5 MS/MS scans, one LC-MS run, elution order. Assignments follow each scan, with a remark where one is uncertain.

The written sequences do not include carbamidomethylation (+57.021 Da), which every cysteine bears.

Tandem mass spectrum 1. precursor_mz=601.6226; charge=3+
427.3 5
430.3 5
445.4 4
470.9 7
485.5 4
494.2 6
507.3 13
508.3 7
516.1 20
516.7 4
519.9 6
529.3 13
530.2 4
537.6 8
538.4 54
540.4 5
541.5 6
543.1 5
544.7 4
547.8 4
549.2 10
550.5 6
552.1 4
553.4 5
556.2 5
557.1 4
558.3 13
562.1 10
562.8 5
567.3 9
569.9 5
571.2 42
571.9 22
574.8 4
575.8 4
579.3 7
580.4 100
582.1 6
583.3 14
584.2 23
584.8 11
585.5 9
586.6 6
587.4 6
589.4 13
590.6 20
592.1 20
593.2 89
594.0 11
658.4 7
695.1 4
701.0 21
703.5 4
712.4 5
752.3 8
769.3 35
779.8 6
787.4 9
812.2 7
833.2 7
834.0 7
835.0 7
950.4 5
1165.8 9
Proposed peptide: HELQANCYEEVK[Label:13C(6)]DR[Label:13C(6)]
Posterior probability: 90%
Close rivals: none
Marked peaks:
y3	430.3
y4	529.3
y4 isotope	530.2
b5-NH3	562.1
b5	579.3
y5	658.4
y11 2+	712.4
y12 2+	769.3
y6	787.4
y7	950.4

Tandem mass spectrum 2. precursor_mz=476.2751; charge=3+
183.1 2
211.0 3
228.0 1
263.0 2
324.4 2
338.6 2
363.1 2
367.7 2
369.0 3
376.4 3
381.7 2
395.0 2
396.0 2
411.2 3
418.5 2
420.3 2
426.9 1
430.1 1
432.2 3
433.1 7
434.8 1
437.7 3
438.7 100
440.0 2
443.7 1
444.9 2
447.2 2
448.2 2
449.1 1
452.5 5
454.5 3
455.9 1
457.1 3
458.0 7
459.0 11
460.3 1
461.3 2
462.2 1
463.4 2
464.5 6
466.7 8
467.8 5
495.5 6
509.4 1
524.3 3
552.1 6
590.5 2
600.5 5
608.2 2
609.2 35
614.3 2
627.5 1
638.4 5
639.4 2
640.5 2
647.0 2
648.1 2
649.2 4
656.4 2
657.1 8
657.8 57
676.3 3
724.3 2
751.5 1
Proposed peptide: LPNLTHLNLSGNK[Label:13C(6)]
Posterior probability: 99%
Close rivals: none
Marked peaks:
y7 2+	376.4
y4	411.2
y12 3+	438.7
b8 2+	452.5
y9 2+	495.5
y5	524.3
y11 2+	609.2
y6	638.4
y6 isotope	639.4
y12 2+	657.8
b6	676.3

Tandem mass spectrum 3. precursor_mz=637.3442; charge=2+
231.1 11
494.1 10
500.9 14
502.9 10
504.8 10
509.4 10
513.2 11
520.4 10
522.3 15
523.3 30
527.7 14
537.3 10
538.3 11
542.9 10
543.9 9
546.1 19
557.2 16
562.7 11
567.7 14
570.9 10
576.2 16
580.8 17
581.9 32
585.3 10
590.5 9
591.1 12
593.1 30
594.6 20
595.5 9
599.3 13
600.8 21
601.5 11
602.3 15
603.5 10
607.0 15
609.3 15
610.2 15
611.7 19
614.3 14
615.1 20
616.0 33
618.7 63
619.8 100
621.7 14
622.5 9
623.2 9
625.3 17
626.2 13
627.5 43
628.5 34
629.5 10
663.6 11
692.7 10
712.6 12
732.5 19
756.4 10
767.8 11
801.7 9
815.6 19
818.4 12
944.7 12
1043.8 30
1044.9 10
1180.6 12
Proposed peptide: MVVESAYEVIK[Label:13C(6)]
Posterior probability: 55%
Close rivals: anything else [45%]
Marked peaks:
b2	231.1
y7	815.6
y8	944.7
y9	1043.8
y9 isotope	1044.9

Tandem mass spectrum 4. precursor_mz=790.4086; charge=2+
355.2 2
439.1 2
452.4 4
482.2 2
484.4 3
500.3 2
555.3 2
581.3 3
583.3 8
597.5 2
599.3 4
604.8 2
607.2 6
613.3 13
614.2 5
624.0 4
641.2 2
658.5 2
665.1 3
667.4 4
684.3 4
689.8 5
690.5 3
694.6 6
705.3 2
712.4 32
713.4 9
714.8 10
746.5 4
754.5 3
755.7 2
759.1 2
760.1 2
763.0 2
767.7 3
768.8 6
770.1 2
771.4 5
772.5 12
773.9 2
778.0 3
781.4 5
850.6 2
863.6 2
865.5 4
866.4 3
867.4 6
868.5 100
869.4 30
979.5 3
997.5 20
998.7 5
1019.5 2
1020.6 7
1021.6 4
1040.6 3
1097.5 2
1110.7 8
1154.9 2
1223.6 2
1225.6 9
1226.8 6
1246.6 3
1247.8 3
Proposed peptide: AALVDLEPGTMDSVR[Label:13C(6)]
Posterior probability: 99%
Close rivals: none
Marked peaks:
b5-H2O	452.4
a6	555.3
b6	583.3
y5	613.3
y5 isotope	614.2
b7	712.4
b7 isotope	713.4
y7	771.4
y8	868.5
y8 isotope	869.4
y9-H2O	979.5
y9	997.5
y9 isotope	998.7
y10	1110.7
y11	1225.6
y11 isotope	1226.8

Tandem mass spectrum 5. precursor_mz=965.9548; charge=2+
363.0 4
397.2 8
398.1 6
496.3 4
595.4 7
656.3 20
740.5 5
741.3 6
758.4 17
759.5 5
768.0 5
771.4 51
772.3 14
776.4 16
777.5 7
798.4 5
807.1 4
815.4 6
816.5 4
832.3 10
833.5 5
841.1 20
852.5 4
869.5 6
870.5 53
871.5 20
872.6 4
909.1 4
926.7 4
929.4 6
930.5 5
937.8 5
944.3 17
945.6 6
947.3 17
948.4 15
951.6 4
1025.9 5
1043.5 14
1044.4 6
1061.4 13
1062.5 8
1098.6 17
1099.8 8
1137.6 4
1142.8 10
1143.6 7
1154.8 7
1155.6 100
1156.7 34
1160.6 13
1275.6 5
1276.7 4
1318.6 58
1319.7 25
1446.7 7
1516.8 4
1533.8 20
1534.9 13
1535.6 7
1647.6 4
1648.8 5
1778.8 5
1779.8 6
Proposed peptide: SYFSQYGEVVDCVIMK[Label:13C(6)]
Posterior probability: 99%
Close rivals: none
Marked peaks:
y3	397.2
y4	496.3
b5-H2O	595.4
y5	656.3
b6-H2O	758.4
y6	771.4
y6 isotope	772.3
b6	776.4
b6 isotope	777.5
b7-H2O	815.4
y14 2+	841.1
y7-H2O	852.5
y7	870.5
y7 isotope	871.5
b8-H2O	944.3
y8-H2O	951.6
b9-H2O	1043.5
b9	1061.4
b9 isotope	1062.5
y9	1098.6
y9 isotope	1099.8
y10-H2O	1137.6
y10	1155.6
y10 isotope	1156.7
b10	1160.6
b11	1275.6
b11 isotope	1276.7
y11	1318.6
y11 isotope	1319.7
y12	1446.7
y13	1533.8
y13 isotope	1534.9
b14	1647.6
b14 isotope	1648.8
b15	1778.8
b15 isotope	1779.8

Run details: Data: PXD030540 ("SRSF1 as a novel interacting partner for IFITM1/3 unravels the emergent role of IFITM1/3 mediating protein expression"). The sample was obtained from Homo sapiens. Recorded for this sample: strain: SiHa; material: cell lysate streptavidin pull-down eluate; time: 24 h after transfection; extract: streptavidin affinity purification; silac mix: SBP-IFITM1 pull-down vs SBP-empty vector pull-down. For digestion, trypsin was used. The fragmentation method was CID, and the measurements were made on LTQ Orbitrap Elite. The fragment scans are low resolution (about ±0.5 m/z).